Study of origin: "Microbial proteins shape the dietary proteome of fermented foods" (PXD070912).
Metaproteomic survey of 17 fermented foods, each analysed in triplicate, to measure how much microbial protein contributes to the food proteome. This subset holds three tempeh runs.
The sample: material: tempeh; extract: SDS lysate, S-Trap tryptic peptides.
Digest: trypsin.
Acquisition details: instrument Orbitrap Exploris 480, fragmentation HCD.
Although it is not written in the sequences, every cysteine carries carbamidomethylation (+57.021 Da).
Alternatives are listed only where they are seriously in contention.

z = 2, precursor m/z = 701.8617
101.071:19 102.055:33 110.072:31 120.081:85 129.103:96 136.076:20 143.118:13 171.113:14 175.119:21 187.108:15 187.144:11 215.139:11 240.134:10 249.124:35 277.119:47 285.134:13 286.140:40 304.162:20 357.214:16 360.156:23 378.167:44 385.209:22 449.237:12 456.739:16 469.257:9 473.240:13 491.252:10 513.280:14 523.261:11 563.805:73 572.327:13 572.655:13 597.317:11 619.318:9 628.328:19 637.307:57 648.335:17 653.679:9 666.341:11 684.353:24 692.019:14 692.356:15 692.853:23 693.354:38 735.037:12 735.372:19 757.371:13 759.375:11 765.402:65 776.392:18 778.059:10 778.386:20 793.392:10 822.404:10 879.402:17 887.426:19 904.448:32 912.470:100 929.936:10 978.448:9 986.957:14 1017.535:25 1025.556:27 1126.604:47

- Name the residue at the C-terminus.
  R, arginine.

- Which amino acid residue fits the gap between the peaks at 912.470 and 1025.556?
  The gap comes to 113.086. The residue that fits is leucine or isoleucine (L/I), residue mass 113.084.

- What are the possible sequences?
  FETLFKNQYGR
Posterior probability: 99%

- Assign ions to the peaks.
  immonium Q (101.071), immonium E (102.055), immonium F (120.081), immonium Y (136.076), y1 (175.119), internal-TL-CO (187.144), internal-TL (215.139), a2 (249.124), b2 (277.119), b3-H2O (360.156), b3 (378.167), y7 2+ (456.739), b4-H2O (473.240), b4 (491.252), y8 2+ (513.280), y4 (523.261), y9 2+ (563.805), y10-H2O 2+ (619.318), y10 2+ (628.328), y5 (637.307), parent-H2O 2+ (692.853), parent-NH3 2+ (693.354), y6 (765.402), y7 (912.470), y8 (1025.556), y9 (1126.604)
Probable second peptide in the scan: GLDVIQQAQSGTGK, charge 2, m/z 701.38; its peaks: b2 (171.113), b3 (286.140), b4 (385.209), y5 (449.237), y7 (648.335), y8 (776.392), y9 (904.448), y10 (1017.535)